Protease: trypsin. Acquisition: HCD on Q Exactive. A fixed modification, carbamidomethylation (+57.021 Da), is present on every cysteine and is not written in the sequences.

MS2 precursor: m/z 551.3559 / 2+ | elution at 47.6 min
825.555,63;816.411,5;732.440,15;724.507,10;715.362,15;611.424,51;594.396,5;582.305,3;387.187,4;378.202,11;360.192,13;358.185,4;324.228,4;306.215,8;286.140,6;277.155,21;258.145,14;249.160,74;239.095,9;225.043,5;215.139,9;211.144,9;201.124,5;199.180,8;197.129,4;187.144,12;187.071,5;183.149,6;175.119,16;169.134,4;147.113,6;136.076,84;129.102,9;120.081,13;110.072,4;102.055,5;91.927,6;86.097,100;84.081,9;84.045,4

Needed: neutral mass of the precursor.
The value is 1100.697 Da, the product of (m/z − 1.00728) and 2.

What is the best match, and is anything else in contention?
YITLPLLLR
How sure: 98%

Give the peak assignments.
86.097 immonium L/I
136.076 immonium Y
175.119 y1+
183.149 int. LP-CO
187.144 int. IT-CO
197.129 int. IT-H2O
211.144 int. LP
215.139 int. IT
249.160 a2+
277.155 b2+
306.215 y5++
324.228 int. LPL
360.192 b3-H2O+
378.202 b3+
594.396 y5-NH3+
611.424 y5+
724.507 y6+
825.555 y7+